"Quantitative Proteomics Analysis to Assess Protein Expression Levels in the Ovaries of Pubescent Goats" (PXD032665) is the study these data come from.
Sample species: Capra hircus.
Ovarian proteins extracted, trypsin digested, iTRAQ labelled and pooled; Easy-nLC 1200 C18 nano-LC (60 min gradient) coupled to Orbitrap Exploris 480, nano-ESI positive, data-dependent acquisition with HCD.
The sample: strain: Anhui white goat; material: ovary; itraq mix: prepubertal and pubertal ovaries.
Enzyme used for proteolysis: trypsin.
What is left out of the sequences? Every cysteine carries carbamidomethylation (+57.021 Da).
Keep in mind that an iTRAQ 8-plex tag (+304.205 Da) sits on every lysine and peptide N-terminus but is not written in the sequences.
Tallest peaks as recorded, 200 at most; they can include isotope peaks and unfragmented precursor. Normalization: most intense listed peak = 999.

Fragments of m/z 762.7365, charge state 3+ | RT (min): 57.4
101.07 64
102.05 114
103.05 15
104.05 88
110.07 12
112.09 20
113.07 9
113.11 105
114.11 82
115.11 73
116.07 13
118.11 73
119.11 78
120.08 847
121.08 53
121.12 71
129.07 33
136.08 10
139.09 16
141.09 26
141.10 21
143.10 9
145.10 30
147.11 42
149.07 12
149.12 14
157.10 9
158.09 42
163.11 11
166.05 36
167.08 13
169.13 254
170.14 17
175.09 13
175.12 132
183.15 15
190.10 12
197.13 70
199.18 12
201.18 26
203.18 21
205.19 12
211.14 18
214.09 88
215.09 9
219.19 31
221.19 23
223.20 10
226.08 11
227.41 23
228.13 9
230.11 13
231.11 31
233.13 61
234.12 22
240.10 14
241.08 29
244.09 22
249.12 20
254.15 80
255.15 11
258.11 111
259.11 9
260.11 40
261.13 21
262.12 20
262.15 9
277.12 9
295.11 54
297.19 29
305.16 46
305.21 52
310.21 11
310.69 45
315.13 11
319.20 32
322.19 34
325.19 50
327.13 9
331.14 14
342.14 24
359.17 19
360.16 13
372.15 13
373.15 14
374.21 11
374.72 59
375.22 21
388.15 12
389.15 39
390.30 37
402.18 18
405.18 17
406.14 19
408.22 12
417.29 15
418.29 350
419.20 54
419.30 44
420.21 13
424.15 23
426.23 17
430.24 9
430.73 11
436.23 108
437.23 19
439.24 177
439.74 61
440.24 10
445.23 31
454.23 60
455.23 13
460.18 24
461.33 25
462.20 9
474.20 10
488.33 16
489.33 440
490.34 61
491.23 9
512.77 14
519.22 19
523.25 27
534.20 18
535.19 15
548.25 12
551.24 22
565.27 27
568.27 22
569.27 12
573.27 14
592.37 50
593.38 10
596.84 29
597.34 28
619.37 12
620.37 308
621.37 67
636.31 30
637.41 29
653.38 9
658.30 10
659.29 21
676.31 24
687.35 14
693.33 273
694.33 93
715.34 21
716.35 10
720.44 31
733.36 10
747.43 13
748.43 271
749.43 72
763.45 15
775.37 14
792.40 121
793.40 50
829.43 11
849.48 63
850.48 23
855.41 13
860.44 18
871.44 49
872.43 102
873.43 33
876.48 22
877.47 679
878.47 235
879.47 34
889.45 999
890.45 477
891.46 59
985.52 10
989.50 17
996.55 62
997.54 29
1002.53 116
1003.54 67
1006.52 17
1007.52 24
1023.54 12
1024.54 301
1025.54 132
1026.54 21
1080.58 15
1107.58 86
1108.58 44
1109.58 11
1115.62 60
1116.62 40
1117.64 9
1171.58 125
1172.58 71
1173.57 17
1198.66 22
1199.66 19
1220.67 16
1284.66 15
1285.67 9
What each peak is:
* 175.12 = y1 +R
* 322.19 = y2 +F
* 436.23 = y3 +N
* 565.27 = y4 +E
* 636.31 = y5 +A
* 693.33 = y6 +G
* 792.40 = y7 +V
* 889.45 = y8 +P
* 445.23 = y8^2
* 1002.53 = y9 +L
* 1115.62 = y10 +I
* 418.29 = b1 +L
* 489.33 = b2 +A
* 620.37 = b3 +M
* 748.43 = b4 +Q
* 877.47 = b5 +E
* 1024.54 = b6 +F
* 1171.58 = b7 +M[+15.9949]
* 1284.66 = b8 +I
* 158.09 = y1-NH3
* 305.16 = y2-NH3
* 419.20 = y3-NH3
* 548.25 = y4-NH3
* 676.31 = y6-NH3
* 775.37 = y7-NH3
* 871.44 = y8-H2O
* 872.43 = y8-NH3
* 985.52 = y9-NH3
* 1198.66 = y11-CH4SO
* 860.44 = b5-NH3
* 1006.52 = b6-H2O
* 1007.52 = b6-NH3
* 1107.58 = b7-CH4SO
* 1220.67 = b8-CH4SO
* 390.30 = a1
* 461.33 = a2
* 592.37 = a3
* 720.44 = a4
* 849.48 = a5
* 996.55 = a6
* 129.07 = GA internal
* 157.10 = VG internal
* 169.13 = PV-CO internal
* 183.15 = LP-CO internal
* 197.13 = PV internal
* 211.14 = LP internal
* 226.08 = EN-H2O internal
* 228.13 = VGA internal
* 230.11 = QE-CO internal
* 233.13 = M[+15.9949]I-CO internal
* 234.12 = NF-CO internal
* 240.10 = QE-H2O internal
* 244.09 = EN internal
* 249.12 = EF-CO internal
* 254.15 = PVG internal
* 258.11 = QE internal
* 260.11 = MQ internal
* 261.13 = M[+15.9949]I internal
* 262.12 = NF internal
* 277.12 = EF internal
* 295.11 = FM[+15.9949] internal
* 310.21 = LPV internal
* 325.19 = PVGA internal
* 331.14 = AMQ internal
* 372.15 = GAEN internal
* 374.21 = M[+15.9949]IL internal
* 389.15 = MQE internal
* 405.18 = QEF internal
* 424.15 = EFM[+15.9949] internal
* 454.23 = PVGAE internal
* 460.18 = AMQE internal
* 462.20 = AENF internal
* 568.27 = PVGAEN internal
* 101.07 = Imm-Q
* 102.05 = Imm-E
* 104.05 = Imm-M
* 112.09 = Imm-R-NH3
* 113.11 = reporter
* 114.11 = reporter
* 115.11 = reporter
* 118.11 = reporter
* 119.11 = reporter
* 121.12 = reporter
* 170.14 = PV-CO internal+i
* 255.15 = PVG internal+i
* 259.11 = QE internal+i
* 419.30 = b1+i
* 420.21 = y3-NH3+i
* 437.23 = y3+i
* 455.23 = PVGAE internal+i
* 490.34 = b2+i
* 569.27 = PVGAEN internal+i
* 621.37 = b3+i
* 694.33 = y6+i
* 749.43 = b4+i
* 793.40 = y7+i
* 850.48 = a5+i
* 873.43 = y8-NH3+i
* 878.47 = b5+i
* 879.47 = b5+2i
* 890.45 = y8+i
* 891.46 = y8+2i
* 997.54 = a6+i
* 1003.54 = y9+i
* 1025.54 = b6+i
* 1026.54 = b6+2i
* 1108.58 = b7-CH4SO+i
* 1109.58 = b7-CH4SO+2i
* 1116.62 = y10+i
* 1117.64 = y10+2i
* 1172.58 = b7+i
* 1173.57 = b7+2i
* 1199.66 = y11-CH4SO+i
* 1285.67 = b8+i
Shortlist:
1) LAMQEFM[+15.9949]ILPVGAENFR - 0.99
Modifications: oxidation on M7 | Molecular formula: C96[13C]7H164N25[15N]O28S2 | Calculated monoisotopic mass: 2285.1855 Da | Explained intensity: 77% | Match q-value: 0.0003 | Observed mass: 2285.188 Da | Order not shown by the fragments: none